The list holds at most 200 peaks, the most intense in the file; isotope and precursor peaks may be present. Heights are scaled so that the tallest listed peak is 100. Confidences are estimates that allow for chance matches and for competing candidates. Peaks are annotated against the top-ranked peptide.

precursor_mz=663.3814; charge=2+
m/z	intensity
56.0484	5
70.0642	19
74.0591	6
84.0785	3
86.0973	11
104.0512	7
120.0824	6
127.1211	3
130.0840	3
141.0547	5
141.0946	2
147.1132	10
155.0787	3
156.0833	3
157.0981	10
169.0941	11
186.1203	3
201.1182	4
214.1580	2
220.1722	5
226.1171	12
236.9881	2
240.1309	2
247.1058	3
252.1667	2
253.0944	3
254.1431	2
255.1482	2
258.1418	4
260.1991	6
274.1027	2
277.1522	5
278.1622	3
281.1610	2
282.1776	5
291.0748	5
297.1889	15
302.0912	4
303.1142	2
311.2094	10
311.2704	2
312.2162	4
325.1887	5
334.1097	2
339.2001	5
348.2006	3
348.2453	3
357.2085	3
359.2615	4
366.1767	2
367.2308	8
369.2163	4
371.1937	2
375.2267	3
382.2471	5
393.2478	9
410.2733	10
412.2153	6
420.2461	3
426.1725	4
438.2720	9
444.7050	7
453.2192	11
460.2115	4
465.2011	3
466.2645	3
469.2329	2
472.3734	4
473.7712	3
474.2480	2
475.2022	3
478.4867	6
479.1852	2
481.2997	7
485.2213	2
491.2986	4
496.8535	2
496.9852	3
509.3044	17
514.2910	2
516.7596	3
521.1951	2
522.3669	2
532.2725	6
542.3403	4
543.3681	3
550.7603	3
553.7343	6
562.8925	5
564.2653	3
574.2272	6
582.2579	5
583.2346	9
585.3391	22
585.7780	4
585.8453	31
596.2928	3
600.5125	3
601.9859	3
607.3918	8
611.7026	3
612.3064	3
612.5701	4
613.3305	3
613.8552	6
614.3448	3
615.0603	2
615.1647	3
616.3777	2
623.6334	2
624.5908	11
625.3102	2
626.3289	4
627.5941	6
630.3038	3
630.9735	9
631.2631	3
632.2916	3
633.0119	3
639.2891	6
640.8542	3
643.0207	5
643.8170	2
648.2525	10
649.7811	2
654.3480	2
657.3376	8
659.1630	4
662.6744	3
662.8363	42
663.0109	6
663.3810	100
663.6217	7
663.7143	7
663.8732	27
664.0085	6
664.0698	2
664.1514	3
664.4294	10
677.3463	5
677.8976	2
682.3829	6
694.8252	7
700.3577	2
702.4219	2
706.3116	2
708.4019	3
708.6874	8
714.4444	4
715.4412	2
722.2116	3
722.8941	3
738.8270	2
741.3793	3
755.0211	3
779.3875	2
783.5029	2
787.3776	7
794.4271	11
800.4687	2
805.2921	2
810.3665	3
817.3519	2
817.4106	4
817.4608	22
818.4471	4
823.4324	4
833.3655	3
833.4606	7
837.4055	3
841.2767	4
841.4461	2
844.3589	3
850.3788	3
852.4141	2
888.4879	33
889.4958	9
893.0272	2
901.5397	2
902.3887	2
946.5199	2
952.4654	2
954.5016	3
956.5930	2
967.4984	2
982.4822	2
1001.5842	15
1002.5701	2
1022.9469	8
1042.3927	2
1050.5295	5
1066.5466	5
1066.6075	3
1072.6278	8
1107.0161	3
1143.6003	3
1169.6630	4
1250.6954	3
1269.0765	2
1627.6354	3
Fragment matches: 147.1132: y1+, 260.1991: y2+, 359.2615: y3+, 714.4444: y7+, 817.4608: y8+, 888.4879: y9+, 1001.5842: y10+, 1072.6278: y11+, 1169.6630: y12+, 585.3391: y12++, 613.8552: y13++, 157.0981: b2+, 325.1887: b4+, 438.2720: b5+, 509.3044: b6+, 612.3064: b7+, 967.4984: b11+, 130.0840: y1-NH3+, 491.2986: b6-H2O+, 837.4055: b10-NH3+, 663.3810: precursor++, 226.1171: int. GPA, 70.0642: immonium P, 86.0973: immonium L/I, 585.8453: y12++ M+1, 715.4412: y7+ M+1, 889.4958: y9+ M+1
Peptide call: VGPALACGNAIVIK, 99%
PTMs: none
Elemental formula: C59H104N16O16S
Precursor error: -4.1 ppm
Bond coverage: 10 of 13
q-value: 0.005
Measured neutral mass: 1324.748 Da
Order taken from the database: G8-I11

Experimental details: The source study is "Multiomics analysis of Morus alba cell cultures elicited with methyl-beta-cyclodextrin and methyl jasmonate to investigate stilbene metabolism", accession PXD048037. The sample originates from Morus alba. Experimental condition: material: suspension culture cells; extract: total protein, phenol extraction, tryptic digest. Digestion: trypsin. Fragment spectra were generated by CID and measured on 6550 iFunnel Q-TOF LC/MS.